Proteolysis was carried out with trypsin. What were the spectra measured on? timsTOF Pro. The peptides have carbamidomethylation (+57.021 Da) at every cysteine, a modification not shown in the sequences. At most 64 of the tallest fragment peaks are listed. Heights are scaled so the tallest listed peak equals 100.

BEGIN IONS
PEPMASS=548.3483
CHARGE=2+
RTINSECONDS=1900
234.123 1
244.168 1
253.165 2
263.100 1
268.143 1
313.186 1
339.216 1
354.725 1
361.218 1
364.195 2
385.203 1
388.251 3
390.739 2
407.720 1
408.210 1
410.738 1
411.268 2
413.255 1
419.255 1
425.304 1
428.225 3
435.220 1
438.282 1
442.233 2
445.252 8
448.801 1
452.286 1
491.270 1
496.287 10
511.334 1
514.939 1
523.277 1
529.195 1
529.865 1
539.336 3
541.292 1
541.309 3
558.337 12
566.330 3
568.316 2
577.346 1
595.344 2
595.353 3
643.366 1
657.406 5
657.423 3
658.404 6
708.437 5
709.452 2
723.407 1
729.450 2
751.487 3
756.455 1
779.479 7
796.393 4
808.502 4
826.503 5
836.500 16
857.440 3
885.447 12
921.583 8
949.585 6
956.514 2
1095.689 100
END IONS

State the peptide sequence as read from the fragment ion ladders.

The precursor ion (m/z 548.3483, charge 2+) has a neutral mass of 1094.682 Da.

The y ions, taken from the C-terminus, build up from water plus a proton (19.018):
y 388.251: +369.233 = an open gap
y 729.450: +341.199 = an open gap
y 826.503: +97.053 = P
Intact peptide (MH+) less the final y ion: 269.19 = perhaps L/I + R (order unknown)

b series, N-terminal end first, starting from the mass of a proton (1.007):
b 496.287: +495.280 = an open gap
b 595.353: +99.066 = V
b 708.437: +113.084 = L/I
b 779.479: +71.042 = A
b 836.500: +57.021 = G
b 949.585: +113.085 = L/I
Going from the last b ion to the whole peptide (MH+ minus water): 128.09 = K

From b 496.287, y 729.450 and the neutral mass: 129.04 = E

Together the steps give [gap 269.19]PEVLAGLK, with each open stretch written as its mass. Any L could be I.

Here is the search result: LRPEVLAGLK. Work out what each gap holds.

269.19: LR, 269.185 by calculation
The peptide's calculated mass is 1094.681 Da.

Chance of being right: 99%
Fragment assignments:
b2-NH3 253.165
b6^2+ 354.725
y4 388.251
b4 496.287
precursor-H2O^2+ 539.336
b5-H2O 577.346
b5 595.353
b6 708.437
y7 729.450
b7 779.479
y8-H2O 808.502
y8 826.503
b8 836.500
a9 921.583
b9 949.585
precursor 1095.689
Probably co-isolated: LRGDVEGSAVVLAAGAR (3+, m/z 547.64): y5 445.252, b5 541.309, y6 558.337, y7 657.406, b9 885.447